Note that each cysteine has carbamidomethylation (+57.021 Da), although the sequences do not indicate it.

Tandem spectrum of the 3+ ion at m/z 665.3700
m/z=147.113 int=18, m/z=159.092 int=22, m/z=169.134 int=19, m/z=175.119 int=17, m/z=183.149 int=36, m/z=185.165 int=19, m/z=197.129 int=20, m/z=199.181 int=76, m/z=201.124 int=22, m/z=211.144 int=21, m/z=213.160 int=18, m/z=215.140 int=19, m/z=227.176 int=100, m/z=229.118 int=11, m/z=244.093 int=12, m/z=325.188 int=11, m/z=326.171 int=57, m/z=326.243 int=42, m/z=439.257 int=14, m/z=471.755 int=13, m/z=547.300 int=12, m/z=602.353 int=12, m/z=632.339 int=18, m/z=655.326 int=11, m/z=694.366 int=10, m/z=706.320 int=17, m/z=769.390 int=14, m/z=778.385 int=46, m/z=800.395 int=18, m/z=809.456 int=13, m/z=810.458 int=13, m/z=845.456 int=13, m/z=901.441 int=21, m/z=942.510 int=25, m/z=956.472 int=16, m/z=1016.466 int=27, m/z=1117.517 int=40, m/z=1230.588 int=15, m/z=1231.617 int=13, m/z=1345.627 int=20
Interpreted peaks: 227.18 b2, 199.18 a2, 326.17 internal-PLD, 778.39 y15 2+, 326.24 b3, 1117.52 y11, 183.15 internal-LP-CO, 1016.47 y10, 201.12 internal-LD-CO, 211.14 internal-LP, 901.44 y9, 1345.63 y13, 197.13 internal-LT-H2O, 215.14 internal-LT, 185.17 internal-LV-CO, 147.11 y1, 213.16 internal-LV, 800.40 y8, 1230.59 y12, 439.26 internal-LPLD, 229.12 internal-LD
Likeliest peptide: ILVLPLDLTDTGSHEAATK
Estimated probability: 90%
PTMs: none
Calculated mass: 1993.0732 Da
Precursor mass error: +7.5 ppm
Cleavages seen: 10 of 18
Taxon: Homo sapiens
Observed mass: 1993.088 Da
Order not fixed by the main ion series: P5-L6, G12-T18

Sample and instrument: Source organism: Homo sapiens. Conditions of this sample: material: colon mucosa biopsy (sigmoid); clinical group: healthy control; method: nanoLC C18, Q Exactive Plus, positive DDA, label-free. Tandem mass spectra were obtained by HCD.